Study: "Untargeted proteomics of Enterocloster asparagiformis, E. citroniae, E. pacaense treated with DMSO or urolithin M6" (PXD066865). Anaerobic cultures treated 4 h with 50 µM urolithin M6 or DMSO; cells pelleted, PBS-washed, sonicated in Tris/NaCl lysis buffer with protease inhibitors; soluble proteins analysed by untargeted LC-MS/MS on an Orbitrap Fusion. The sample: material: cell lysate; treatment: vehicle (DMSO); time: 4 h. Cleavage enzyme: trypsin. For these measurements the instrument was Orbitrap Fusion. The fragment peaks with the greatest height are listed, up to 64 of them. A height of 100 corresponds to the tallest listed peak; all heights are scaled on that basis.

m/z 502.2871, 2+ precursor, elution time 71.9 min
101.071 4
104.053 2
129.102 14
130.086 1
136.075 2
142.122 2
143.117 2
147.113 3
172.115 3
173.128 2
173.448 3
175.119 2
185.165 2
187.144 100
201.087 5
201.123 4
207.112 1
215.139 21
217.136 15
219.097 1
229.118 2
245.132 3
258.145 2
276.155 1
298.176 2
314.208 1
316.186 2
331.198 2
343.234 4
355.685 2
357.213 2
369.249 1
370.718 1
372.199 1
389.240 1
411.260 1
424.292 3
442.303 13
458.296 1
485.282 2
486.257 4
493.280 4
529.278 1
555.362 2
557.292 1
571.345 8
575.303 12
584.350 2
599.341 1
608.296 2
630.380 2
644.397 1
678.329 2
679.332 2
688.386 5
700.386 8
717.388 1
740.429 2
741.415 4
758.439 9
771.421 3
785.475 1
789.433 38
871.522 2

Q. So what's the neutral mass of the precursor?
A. Evaluating 2 × (m/z − 1.00728) gives 1002.560 Da.

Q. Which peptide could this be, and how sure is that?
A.
  TITIKVEEA - confident

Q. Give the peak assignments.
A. a2 (187.144); y7 (789.433); b2 (215.139); internal TIKV (442.303); y5 (575.303); y2-H2O (201.087); y6 (688.386); internal TIK (343.234); internal KVEE (486.257); p-H2O++ (493.280); internal VE-CO (201.123); y7-H2O (771.421); b3 (316.186); b3-H2O (298.176); internal KVE (357.213); internal VE (229.118); y5-H2O (557.292); y2 (219.097); b4-H2O (411.260); b7 (785.475)

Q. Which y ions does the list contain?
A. y2, y5, y6 and y7.